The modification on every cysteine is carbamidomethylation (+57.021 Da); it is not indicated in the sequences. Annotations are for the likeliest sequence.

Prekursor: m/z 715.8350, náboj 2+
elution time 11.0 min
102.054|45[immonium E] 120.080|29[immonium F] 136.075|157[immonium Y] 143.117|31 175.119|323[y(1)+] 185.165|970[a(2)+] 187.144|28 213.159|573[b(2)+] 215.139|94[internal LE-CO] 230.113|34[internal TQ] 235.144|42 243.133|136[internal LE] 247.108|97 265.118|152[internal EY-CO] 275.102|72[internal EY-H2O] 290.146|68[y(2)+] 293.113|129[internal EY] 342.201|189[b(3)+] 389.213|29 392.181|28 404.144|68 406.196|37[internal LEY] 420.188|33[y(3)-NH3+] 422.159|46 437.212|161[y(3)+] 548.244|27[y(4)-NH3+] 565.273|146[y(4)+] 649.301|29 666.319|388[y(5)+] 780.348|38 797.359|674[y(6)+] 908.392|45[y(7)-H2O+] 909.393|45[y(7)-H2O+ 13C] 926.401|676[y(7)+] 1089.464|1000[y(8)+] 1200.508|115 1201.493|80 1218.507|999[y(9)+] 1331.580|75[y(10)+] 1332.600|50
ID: VLEYEMTQFDR, 0.99
Modified residues: none; Chemical formula: C63H95N15O21S; Calculated mass: 1429.6548 Da; Mass error: +0.5 ppm; Cleavages seen: 10 of 10; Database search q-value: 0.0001; Order taken from the database: none

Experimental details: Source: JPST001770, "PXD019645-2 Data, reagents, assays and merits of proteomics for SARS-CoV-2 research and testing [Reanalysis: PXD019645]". Enzymatic digestion was performed using trypsin. Instrument for these spectra: Orbitrap Fusion Lumos.